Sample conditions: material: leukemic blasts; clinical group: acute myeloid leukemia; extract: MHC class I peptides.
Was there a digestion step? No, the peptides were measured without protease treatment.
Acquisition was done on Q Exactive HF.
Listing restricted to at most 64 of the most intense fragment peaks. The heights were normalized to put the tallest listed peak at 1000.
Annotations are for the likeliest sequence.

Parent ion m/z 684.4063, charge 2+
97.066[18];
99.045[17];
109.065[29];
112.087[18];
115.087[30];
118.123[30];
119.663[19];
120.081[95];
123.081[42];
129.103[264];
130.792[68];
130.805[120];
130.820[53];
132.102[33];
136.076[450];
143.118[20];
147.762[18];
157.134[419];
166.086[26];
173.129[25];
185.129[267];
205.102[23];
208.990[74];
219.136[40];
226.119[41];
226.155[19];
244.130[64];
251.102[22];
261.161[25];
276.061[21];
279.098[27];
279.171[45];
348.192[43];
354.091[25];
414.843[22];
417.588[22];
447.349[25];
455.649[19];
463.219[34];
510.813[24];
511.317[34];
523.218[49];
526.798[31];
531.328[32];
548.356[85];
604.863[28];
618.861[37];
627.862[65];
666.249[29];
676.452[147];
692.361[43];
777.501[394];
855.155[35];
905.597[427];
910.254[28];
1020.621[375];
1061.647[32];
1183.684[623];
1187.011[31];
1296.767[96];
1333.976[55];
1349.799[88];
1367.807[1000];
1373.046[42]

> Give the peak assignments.
* 132.10 = y1
* 279.17 = y2
* 548.36 = y4
* 676.45 = y5
* 777.50 = y6
* 905.60 = y7
* 1020.62 = y8
* 510.81 = y8^2
* 1183.68 = y9
* 1296.77 = y10
* 185.13 = b2
* 348.19 = b3
* 463.22 = b4
* 692.36 = b6
* 618.86 = b10^2
* 261.16 = y2-H2O
* 531.33 = y4-NH3
* 157.13 = a2
* 1367.81 = prec
* 244.13 = int. DK
* 251.10 = int. YD-CO
* 279.10 = int. YD
* 112.09 = immonium R-NH3
* 120.08 = immonium F
* 136.08 = immonium Y

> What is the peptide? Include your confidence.
* ALYDKTKRIFL [99%]

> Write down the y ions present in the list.
y1, y2, y4, y5, y6, y7, y8, y9 and y10.

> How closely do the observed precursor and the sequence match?
The m/z should be 684.4059 in theory, so the error is +0.6 ppm.